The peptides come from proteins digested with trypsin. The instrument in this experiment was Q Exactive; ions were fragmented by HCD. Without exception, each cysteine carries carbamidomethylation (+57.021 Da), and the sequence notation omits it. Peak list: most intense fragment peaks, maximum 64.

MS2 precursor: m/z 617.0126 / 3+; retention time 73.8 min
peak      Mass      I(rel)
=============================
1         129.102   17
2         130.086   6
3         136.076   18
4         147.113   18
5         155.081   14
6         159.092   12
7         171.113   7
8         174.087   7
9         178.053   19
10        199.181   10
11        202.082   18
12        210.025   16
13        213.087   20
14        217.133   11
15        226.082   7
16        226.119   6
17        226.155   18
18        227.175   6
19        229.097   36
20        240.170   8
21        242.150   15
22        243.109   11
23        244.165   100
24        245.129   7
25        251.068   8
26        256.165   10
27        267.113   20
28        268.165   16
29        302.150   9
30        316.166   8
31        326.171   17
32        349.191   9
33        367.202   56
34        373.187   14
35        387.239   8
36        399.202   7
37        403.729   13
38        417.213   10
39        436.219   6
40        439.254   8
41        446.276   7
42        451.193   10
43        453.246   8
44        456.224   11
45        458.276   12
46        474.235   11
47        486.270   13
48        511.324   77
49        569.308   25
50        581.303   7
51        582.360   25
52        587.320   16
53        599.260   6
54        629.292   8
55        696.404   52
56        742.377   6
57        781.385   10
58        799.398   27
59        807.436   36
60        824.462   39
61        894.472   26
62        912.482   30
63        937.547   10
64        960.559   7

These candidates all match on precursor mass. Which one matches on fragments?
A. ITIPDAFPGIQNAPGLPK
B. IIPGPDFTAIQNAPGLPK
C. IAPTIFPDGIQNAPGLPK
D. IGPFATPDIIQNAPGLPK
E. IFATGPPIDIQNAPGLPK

D

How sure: secure
Assignments: 147.113 (y1+) | 244.165 (y2+) | 511.324 (y5+) | 256.165 (y5++) | 582.360 (y6+) | 696.404 (y7+) | 824.462 (y8+) | 937.547 (y9+) | 171.113 (b2+) | 268.165 (b3+) | 486.270 (b5+) | 587.320 (b6+) | 799.398 (b8+) | 912.482 (b9+) | 129.102 (y1-H2O+) | 130.086 (y1-NH3+) | 226.155 (y2-H2O+) | 807.436 (y8-NH3+) | 569.308 (b6-H2O+) | 781.385 (b8-H2O+) | 894.472 (b9-H2O+) | 240.170 (a3+) | 458.276 (a5+) | 155.081 (internal-GP) | 199.181 (internal-II-CO) | 213.087 (internal-PD) | 217.133 (internal-PF-CO) | 226.119 (internal-APG) | 227.175 (internal-II) | 242.150 (internal-IQ) | 243.109 (internal-QN) | 245.129 (internal-PF) | 302.150 (internal-GPF) | 316.166 (internal-PFA) | 326.171 (internal-PDI) | 373.187 (internal-GPFA) | 417.213 (internal-PFAT) | 439.254 (internal-PDII) | 629.292 (internal-PFATPD)